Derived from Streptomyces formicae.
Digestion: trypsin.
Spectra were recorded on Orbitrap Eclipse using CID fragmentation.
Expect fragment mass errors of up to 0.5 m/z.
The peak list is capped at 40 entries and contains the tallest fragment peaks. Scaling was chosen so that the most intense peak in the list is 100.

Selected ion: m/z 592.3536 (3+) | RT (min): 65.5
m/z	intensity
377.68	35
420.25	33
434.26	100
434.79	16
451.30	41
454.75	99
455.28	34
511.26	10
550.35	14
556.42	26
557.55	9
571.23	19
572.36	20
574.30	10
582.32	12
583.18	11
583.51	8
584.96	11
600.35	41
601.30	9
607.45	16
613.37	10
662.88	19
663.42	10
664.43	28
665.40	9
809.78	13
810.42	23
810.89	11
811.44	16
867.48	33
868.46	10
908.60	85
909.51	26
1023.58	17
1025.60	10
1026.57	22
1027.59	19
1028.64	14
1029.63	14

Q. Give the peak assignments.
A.
451.30 → y1
550.35 → y2
607.45 → y3
664.43 → y4
811.44 → y5
908.60 → y6
454.75 → y6++
511.26 → y7++
600.35 → b3
377.68 → b5++
867.48 → b6
434.26 → b6++
556.42 → b8++
584.96 → b9++
613.37 → b10++
662.88 → b11++
582.32 → b3-H2O
572.36 → a3
601.30 → b3 isotope
665.40 → y4 isotope
868.46 → b6 isotope
909.51 → y6 isotope

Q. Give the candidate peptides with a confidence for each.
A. (+304.21)-ASHPGLPFGGVK(+304.21)
Reliability: 99%

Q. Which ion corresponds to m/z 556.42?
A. Peak at m/z 556.42, assigned b8++: the first 8 residues (ASHPGLPF), charge 2+.

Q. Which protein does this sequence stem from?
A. Succinate-semialdehyde dehydrogenase [NAD], Succinate-semialdehyde dehydrogenase [NAD(P)+] (KY5_7320c, A0A291QL97), residues 426 to 437.

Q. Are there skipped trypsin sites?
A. Count: 0.